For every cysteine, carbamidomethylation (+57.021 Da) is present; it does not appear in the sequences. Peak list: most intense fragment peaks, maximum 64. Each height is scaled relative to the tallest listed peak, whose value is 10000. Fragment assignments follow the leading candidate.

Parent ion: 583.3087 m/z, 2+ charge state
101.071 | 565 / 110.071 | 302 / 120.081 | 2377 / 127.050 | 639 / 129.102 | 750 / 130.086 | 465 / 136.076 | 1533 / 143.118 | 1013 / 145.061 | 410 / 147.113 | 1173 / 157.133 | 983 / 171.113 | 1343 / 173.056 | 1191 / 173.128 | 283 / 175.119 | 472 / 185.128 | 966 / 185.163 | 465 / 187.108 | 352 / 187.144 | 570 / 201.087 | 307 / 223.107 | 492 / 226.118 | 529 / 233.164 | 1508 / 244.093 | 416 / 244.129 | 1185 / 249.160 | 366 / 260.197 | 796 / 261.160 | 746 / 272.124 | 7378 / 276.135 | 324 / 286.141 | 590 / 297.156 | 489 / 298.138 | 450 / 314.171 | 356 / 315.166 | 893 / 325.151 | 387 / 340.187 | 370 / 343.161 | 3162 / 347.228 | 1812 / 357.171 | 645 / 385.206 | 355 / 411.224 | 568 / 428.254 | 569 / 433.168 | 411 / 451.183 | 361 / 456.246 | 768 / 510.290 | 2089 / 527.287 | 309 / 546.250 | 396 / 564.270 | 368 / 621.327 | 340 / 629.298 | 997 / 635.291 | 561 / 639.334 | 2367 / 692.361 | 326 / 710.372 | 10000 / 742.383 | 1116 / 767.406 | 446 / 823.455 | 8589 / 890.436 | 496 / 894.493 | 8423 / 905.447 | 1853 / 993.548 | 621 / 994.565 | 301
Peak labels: 147.113: y1 +K; 260.197: y2 +L; 347.228: y3 +S; 510.290: y4 +Y; 639.334: y5 +E; 710.372: y6 +A; 823.455: y7 +L; 894.493: y8 +A; 173.056: b2 +GD; 272.124: b3 +V; 343.161: b4 +A; 456.246: b5 +L; 527.287: b6 +A; 129.102: y1-18; 130.086: y1-17; 621.327: y5-18; 692.361: y6-18; 325.151: b4-18; 145.061: a2; 244.129: a3; 315.166: a4; 143.118: int. VA-28; 157.133: int. AL-28; 171.113: int. VA; 185.128: int. AL; 201.087: int. AE; 286.141: int. DVA; 314.171: int. LAE; 385.206: int. ALAE; 451.183: int. AEYS; 136.076: Y immonium
Proposed peptide: GDVALAEYSLK - secure, 99%
Mass error: +0.2 ppm; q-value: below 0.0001; Neutral mass: 1164.603 Da

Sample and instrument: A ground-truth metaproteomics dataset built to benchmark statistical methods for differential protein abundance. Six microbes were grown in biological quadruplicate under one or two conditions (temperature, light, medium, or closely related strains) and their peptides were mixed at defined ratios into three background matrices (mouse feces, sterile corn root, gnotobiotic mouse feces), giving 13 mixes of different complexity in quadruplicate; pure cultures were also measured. Proteolytic enzyme: trypsin. Tandem mass spectra were obtained on Orbitrap Exploris 480 by means of HCD fragmentation.